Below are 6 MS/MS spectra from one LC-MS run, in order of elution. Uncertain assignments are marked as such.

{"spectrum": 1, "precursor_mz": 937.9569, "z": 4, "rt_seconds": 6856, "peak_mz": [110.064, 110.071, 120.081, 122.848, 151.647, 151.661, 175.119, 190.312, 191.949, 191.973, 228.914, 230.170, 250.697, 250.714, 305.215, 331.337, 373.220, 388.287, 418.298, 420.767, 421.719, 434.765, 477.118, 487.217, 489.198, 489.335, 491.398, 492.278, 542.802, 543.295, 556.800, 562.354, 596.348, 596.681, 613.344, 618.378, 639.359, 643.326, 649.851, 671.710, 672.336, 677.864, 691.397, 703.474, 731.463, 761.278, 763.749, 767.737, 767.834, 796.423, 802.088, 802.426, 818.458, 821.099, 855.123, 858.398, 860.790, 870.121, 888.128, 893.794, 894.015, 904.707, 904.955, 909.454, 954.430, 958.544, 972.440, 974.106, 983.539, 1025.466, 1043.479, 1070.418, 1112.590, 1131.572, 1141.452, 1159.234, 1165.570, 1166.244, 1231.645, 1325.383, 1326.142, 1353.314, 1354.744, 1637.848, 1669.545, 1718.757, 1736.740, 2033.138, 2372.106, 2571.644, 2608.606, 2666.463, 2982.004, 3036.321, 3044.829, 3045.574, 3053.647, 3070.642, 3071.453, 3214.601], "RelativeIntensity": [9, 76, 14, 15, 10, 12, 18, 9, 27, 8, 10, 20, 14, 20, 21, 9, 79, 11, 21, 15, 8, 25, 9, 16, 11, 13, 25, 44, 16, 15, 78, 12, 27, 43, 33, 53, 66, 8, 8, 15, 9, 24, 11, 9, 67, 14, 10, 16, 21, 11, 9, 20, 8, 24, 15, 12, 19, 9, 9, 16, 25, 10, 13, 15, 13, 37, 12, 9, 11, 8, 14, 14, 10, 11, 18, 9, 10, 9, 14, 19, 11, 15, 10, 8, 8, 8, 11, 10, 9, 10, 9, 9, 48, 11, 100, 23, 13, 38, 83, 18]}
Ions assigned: 175.119 [y1 +R], 373.220 [y3 +PT], 1070.418 [y9], 1141.452 [y10 +A], 418.298 [b1 +(+304.21)-L], 489.335 [b2 +A], 618.378 [b3 +E], 731.463 [b4 +L], 434.765 [b5(2+) +H], 492.278 [b6(2+) +D], 1112.590 [b7 +E], 556.800 [b7(2+)], 613.344 [b8(2+) +L], 677.864 [b9(2+) +E], 894.015 [b10(2+) +K(+304.21)], 596.348 [b10(3+)], 958.544 [b11(2+) +E], 639.359 [b11(3+)], 671.710 [b12(3+) +P], 763.749 [b14(3+) +FE], 802.088 [b15(3+) +D], 821.099 [b16(3+) +G], 870.121 [b17(3+) +F], 893.794 [b18(3+) +A], 543.295 [y5-H3PO4], 672.336 [y6-H3PO4], 858.398 [y8-H3PO4], 972.440 [y9-H3PO4], 1043.479 [y10-H3PO4], 489.198 [internal PFED], 562.354 [internal EK(+304.21)], 691.397 [internal EK(+304.21)E], 110.071 [Imm-H], 120.081 [Imm-F], 305.215 [intact tag], 596.681 [b10(3+) 13C], 802.426 [b15(3+) 13C]
Leading candidate: (+304.21)-LAELHDELEK(+304.21)EPFEDGFANGEEST(+79.97)PTR
Match confidence: 75%
Competing matches: (+304.21)-LAELHDELEK(+304.21)EPFEDGFANGEES(+79.97)TPTR (25%)
Too few site-determining ions to place the modification firmly.
From protein: Solute carrier family 12 member 2 (Slc12a2, P55012)

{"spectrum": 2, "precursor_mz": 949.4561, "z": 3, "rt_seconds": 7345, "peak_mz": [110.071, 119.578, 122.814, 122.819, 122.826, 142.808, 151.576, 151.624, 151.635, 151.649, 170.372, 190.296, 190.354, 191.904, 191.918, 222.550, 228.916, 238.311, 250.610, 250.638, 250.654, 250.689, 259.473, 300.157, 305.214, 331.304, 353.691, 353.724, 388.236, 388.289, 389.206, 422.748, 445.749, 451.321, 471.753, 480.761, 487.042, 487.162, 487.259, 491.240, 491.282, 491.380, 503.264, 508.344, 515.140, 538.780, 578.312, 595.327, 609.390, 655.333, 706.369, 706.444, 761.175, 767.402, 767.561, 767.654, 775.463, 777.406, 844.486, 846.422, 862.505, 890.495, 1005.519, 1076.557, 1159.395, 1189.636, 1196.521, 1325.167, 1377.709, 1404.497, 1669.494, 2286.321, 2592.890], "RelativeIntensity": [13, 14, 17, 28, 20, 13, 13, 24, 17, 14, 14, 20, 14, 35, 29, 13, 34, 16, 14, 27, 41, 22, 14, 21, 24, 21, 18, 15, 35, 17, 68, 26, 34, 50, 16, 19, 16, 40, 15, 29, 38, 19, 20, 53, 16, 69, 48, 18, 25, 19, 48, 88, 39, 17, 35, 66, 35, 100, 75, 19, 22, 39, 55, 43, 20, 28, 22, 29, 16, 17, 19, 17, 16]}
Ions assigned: 451.321 [y1 +K(+304.21)], 508.344 [y2 +G], 609.390 [y3 +T], 706.444 [y4 +P], 353.724 [y4(2+)], 578.312 [b3 +(+304.21)-GTD], 706.369 [b4 +Q], 777.406 [b5 +A], 890.495 [b6 +I], 1005.519 [b7 +D], 1076.557 [b8 +A], 1189.636 [b9 +L], 775.463 [y5-H3PO4], 388.236 [y5-H3PO4(2+)], 862.505 [y6-H3PO4], 300.157 [internal AID], 305.214 [intact tag]
Leading candidate: (+304.21)-GTDQAIDALSSDFTC(+57.02)SS(+79.97)PTGK(+304.21)
Match confidence: 98%
Matched intensity: 34%
Bond coverage: 11 of 20
From protein: Calpastatin (Cast, P51125)

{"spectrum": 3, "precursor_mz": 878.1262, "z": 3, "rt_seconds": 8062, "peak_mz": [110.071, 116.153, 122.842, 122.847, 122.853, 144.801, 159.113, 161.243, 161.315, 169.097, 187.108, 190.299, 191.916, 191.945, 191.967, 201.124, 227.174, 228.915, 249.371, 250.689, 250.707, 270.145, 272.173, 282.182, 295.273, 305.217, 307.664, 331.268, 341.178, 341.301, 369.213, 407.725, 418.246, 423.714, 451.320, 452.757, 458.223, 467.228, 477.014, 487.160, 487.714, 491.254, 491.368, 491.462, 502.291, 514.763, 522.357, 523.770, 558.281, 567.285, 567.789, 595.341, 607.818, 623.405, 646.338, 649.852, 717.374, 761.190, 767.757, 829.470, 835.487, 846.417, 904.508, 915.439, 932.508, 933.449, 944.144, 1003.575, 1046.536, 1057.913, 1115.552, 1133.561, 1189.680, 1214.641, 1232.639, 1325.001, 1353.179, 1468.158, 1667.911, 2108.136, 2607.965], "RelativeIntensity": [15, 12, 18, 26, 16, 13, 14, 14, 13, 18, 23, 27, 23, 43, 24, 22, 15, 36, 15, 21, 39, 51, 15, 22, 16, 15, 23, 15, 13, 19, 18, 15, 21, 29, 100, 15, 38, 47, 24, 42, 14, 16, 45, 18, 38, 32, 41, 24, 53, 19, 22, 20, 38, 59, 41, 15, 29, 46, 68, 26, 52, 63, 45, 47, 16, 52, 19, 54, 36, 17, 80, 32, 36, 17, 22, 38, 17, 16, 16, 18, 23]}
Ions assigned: 451.320 [y1 +K(+304.21)], 522.357 [y2 +A], 623.405 [y3 +T], 835.487 [y5 +PD], 418.246 [y5(2+)], 646.338 [b3 +(+304.21)-PED], 717.374 [b4 +A], 846.417 [b5 +E], 933.449 [b6 +S], 1046.536 [b7 +L], 1133.561 [b8 +S], 1232.639 [b9 +V], 904.508 [y6-H3PO4], 452.757 [y6-H3PO4(2+)], 1003.575 [y7-H3PO4], 502.291 [y7-H3PO4(2+)], 1189.680 [y9-H3PO4], 595.341 [y9-H3PO4(2+)], 915.439 [b6-H2O], 1115.552 [b8-H2O], 305.217 [intact tag]
Leading candidate: (+304.21)-PEDAESLSVLSVVS(+79.97)PDTAK(+304.21)
Match confidence: 99%
Matched intensity: 38%
Bond coverage: 11 of 18
From protein: Microtubule-associated protein 1A (Map1a, Q9QYR6)

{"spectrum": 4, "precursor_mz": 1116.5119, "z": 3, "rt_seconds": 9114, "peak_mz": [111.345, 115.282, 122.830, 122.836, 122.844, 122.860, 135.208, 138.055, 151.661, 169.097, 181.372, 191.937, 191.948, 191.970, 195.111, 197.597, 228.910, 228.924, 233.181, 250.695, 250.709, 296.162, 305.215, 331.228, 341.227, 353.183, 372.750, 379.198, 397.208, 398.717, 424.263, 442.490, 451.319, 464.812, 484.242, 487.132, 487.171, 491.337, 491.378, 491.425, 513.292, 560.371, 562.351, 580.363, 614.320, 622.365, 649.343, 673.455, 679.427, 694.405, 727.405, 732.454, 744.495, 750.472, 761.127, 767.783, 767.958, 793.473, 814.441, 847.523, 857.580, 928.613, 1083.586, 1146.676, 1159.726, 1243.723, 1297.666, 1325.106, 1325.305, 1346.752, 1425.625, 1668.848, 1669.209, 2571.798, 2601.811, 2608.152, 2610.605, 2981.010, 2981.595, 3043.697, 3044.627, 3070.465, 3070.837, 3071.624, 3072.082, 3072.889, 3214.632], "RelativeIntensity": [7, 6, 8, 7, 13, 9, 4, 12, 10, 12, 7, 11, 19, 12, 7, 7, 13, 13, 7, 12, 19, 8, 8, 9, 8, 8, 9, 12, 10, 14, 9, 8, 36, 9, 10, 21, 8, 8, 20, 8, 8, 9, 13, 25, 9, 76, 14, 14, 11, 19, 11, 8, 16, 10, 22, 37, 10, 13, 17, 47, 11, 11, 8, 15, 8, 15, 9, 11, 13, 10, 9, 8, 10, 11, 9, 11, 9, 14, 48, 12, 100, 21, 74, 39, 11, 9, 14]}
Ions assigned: 451.319 [y1 +K(+304.21)], 580.363 [y2 +E], 694.405 [y3 +N], 793.473 [y4 +V], 560.371 [b3 +(+304.21)-LAA], 673.455 [b4 +L], 744.495 [b5 +A], 857.580 [b6 +L], 928.613 [b7 +A], 562.351 [y2-H2O], 305.215 [intact tag]
Leading candidate: (+304.21)-LAALALAS(+79.97)SENSST(+79.97)PEEC(+57.02)EEVNEK(+304.21) selected as M+1
Match confidence: 20%
Competing matches: (+304.21)-LAALALAS(+79.97)S(+79.97)ENSSTPEEC(+57.02)EEVNEK(+304.21) selected as M+1 (10%); (+304.21)-LAALALASS(+79.97)ENSST(+79.97)PEEC(+57.02)EEVNEK(+304.21) selected as M+1 (10%); (+304.21)-LAALALAS(+79.97)SENS(+79.97)STPEEC(+57.02)EEVNEK(+304.21) selected as M+1 (10%)
Too few site-determining ions to place the modification firmly.

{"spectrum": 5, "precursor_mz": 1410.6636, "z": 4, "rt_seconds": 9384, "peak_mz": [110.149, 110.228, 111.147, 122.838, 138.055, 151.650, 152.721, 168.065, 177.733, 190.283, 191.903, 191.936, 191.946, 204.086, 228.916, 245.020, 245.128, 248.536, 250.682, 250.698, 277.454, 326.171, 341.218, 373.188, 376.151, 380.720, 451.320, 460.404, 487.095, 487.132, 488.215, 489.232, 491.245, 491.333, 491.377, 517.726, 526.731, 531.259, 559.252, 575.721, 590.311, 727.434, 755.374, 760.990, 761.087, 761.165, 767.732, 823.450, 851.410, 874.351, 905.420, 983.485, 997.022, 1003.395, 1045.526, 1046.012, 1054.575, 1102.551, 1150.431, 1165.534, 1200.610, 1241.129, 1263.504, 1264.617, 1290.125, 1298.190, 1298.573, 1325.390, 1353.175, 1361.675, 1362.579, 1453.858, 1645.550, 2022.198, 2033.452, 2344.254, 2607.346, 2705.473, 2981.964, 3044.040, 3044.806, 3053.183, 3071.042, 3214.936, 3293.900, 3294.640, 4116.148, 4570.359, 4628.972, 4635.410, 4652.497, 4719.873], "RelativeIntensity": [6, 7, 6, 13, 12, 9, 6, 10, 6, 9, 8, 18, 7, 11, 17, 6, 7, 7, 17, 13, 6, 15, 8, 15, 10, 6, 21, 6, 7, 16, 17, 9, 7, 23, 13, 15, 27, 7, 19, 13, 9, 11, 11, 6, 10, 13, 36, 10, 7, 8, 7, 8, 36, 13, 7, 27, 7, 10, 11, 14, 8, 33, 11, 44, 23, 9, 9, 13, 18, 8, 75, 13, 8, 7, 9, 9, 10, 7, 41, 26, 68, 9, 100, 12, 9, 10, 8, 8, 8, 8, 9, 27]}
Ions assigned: 451.320 [y1 +K(+304.21)], 823.450 [y4 +EQD], 1453.858 [y7 +PTK(+304.21)], 727.434 [y7(2+)], 1046.012 [y12(2+)], 1102.551 [y13(2+) +L], 1290.125 [y16(2+) +PDY], 874.351 [b5], 1003.395 [b6 +E], 1150.431 [b7 +M(+15.99)], 1263.504 [b8 +L], 1362.579 [b9 +V], 997.022 [y12-H3PO4(2+)], 1241.129 [y16-H3PO4(2+)], 590.311 [b3-H3PO4], 905.420 [b6-H3PO4], 1165.534 [b8-H3PO4], 1264.617 [b9-H3PO4], 326.171 [internal PVE], 373.188 [internal PFQ], 376.151 [internal PDY], 488.215 [internal PFQD], 489.232 [internal LPDY], 559.252 [internal PFQDA]
Leading candidate: (+304.21)-SES(+79.97)GEEM(+15.99)LVPFQDAPVEVEENTELPDYLPEDES(+79.97)PTK(+304.21)EQDK(+304.21) selected as M+1
Match confidence: 55%
Competing matches: (+304.21)-S(+79.97)ESGEEM(+15.99)LVPFQDAPVEVEENTELPDYLPEDES(+79.97)PTK(+304.21)EQDK(+304.21) selected as M+1 (30%); (+304.21)-S(+79.97)ESGEEM(+15.99)LVPFQDAPVEVEEN(+0.98)TELPDYLPEDES(+79.97)PTK(+304.21)EQDK(+304.21) (5%)
From protein: Armadillo repeat-containing protein 1 (Armc1, Q9D7A8)

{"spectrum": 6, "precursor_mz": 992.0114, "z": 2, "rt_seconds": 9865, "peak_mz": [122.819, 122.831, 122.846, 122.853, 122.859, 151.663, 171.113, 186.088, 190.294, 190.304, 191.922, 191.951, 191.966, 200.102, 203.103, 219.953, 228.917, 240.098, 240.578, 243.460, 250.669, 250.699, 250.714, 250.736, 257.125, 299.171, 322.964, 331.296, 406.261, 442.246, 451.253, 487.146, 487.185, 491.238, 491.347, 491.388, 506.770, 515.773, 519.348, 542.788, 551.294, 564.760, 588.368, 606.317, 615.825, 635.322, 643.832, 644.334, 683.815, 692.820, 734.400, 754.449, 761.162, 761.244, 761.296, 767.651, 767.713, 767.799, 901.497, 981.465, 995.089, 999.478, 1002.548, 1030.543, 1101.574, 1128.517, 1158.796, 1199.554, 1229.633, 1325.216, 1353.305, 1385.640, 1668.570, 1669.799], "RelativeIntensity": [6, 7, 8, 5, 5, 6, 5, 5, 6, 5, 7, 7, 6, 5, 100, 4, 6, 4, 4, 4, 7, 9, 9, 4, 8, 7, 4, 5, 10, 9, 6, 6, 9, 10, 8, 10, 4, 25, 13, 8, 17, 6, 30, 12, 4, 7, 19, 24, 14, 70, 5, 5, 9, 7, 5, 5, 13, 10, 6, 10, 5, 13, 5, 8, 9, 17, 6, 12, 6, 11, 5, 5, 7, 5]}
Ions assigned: 203.103 [y2 +PS], 406.261 [b1 +(+304.21)-T], 519.348 [b2 +L], 999.478 [b6], 1128.517 [b7 +E], 1199.554 [b8 +A], 588.368 [b3-H3PO4], 901.497 [b6-H3PO4], 981.465 [b6-H2O], 1030.543 [b7-H3PO4], 1101.574 [b8-H3PO4], 1229.633 [b9-H3PO4], 491.347 [a2], 257.125 [internal AQG], 299.171 [internal QGL]
Leading candidate: (+304.21)-TLS(+79.97)PSEEAQGLLGLPS
Match confidence: 95%
Matched intensity: 34%
Bond coverage: 6 of 15
From protein: 3',5'-cyclic-AMP phosphodiesterase 4A (Pde4a, O89084)

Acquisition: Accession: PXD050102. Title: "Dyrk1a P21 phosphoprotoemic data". The sample was sourced from Mus musculus. The study characterises knock-in mice carrying a human autism-linked Dyrk1a frameshift mutation (I48K) and tests whether early chronic lithium treatment rescues their phenotypes. Whole-brain phospho-proteomes were compared between wild-type and mutant mice, vehicle- or lithium-treated, at postnatal day 21. Only two fraction runs are deposited, so each run likely holds several conditions. Recorded for this sample: material: whole brain; time: postnatal day 21; extract: phosphopeptide immunoaffinity enrichment. Digested with trypsin. Spectra from Orbitrap Fusion, fragmentation method HCD.